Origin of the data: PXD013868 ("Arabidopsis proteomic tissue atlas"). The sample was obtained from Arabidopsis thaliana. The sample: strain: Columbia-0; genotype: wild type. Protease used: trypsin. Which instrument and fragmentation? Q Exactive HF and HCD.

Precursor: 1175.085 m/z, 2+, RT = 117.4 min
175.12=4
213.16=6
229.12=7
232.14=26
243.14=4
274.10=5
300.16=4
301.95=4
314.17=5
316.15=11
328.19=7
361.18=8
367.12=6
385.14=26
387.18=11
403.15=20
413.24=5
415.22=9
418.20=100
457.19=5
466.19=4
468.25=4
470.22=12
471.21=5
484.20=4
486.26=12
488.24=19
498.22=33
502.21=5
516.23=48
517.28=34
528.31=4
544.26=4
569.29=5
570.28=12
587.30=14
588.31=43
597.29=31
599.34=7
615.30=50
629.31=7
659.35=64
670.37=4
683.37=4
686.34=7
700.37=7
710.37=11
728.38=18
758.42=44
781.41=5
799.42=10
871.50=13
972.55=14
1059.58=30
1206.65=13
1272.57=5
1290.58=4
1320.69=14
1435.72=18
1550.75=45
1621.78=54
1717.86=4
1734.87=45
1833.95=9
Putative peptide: EASDLVLADDNFSTIVAAVGEGR, 99%
Mods: none; Chemical formula: C100H161N27O38; Calculated mass: 2348.1496 Da; Matched intensity: 86%
Matched peaks: 175.12 (y1); 213.16 (int(LV)); 229.12 (int(DL)); 232.14 (y2); 274.10 (int(ASD)); 300.16 (int(LAD)); 316.15 (int(SDL)); 328.19 (int(DLV)); 361.18 (y3); 385.14 (b4-H2O); 387.18 (int(ASDL)); 403.15 (b4); 418.20 (y4); 488.24 (a5); 498.22 (b5-H2O); 516.23 (b5); 517.28 (y5); 587.30 (a6); 588.31 (y6); 597.29 (b6-H2O); 615.30 (b6); 659.35 (y7); 710.37 (b7-H2O); 728.38 (b7); 758.42 (y8); 781.41 (b8-H2O); 799.42 (b8); 871.50 (y9); 972.55 (y10); 1059.58 (y11); 1206.65 (y12); 1272.57 (b12-H2O); 1290.58 (b12); 1320.69 (y13); 1435.72 (y14); 1550.75 (y15); 1621.78 (y16); 1734.87 (y17); 1833.95 (y18)